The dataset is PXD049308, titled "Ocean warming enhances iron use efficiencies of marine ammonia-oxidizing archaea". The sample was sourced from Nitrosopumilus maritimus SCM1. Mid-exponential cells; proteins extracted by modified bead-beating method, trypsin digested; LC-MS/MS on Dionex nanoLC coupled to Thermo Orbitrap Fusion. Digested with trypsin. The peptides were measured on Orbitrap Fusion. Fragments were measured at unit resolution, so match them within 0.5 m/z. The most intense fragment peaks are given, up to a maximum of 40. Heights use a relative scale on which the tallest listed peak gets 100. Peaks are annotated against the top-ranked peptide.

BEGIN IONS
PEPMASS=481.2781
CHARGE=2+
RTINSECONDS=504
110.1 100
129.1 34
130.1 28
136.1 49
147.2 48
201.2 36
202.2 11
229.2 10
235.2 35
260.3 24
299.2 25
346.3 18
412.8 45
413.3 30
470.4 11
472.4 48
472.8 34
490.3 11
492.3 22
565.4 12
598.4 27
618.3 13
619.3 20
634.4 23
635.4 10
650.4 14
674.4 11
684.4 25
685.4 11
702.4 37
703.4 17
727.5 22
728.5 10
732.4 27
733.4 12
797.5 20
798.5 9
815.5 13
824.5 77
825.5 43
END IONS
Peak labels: 147.2: y1 +K; 260.3: y2 +L; 470.4: y4 +PL; 598.4: y6 +AG; 727.5: y7 +E; 824.5: y8 +P; 412.8: y8++; 235.2: b2 +HP; 492.3: b5 +EAG; 702.4: b7 +PL; 815.5: b8 +L; 129.1: y1-H2O; 346.3: b3-H2O; 684.4: b7-H2O; 797.5: b8-H2O; 674.4: a7; 472.4: parent-H2O++; 685.4: b7-H2O isotope; 703.4: b7 isotope; 728.5: y7 isotope; 798.5: b8-H2O isotope; 825.5: y8 isotope
Candidates, best first:
- HPEAGPLLK [firm]
Modifications: none; Formula: C44H72N12O12; Monoisotopic mass: 960.5393 Da; Precursor mass error: +2.5 ppm; Intensity explained: 57%; Taxon: Nitrosopumilus maritimus; Order taken from the database: A4-G5, P6-L7